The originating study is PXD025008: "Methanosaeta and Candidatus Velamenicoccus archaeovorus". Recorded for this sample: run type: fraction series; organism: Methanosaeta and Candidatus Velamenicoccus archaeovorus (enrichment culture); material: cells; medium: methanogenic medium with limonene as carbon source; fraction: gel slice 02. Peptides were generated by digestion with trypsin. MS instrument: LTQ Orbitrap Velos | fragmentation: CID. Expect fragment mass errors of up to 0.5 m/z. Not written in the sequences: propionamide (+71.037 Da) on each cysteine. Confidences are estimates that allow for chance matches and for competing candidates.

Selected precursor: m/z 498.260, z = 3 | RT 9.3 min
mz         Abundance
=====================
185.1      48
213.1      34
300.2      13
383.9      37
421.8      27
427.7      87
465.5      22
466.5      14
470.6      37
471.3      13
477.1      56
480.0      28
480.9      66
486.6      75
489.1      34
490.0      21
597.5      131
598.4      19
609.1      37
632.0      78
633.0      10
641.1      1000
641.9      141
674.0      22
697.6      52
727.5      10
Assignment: VISPSKDGATM(ox)KDK 0.90
Modifications: oxidation on M11; Chemical formula: C62H109N17O23S; Monoisotopic mass: 1491.7603 Da; Explained intensity: 70%; Bond coverage: 5 of 13; Neutral mass: 1491.758 Da; Order taken from the database: P4-D7, G8-D13
Assignments: 185.1 (a2+) | 213.1 (b2+) | 300.2 (b3+) | 427.7 (y12+++) | 597.5 (y11++) | 632.0 (y12-H2O++) | 641.1 (y12++) | 674.0 (b13++) | 697.6 (y13++) | 727.5 (b7+)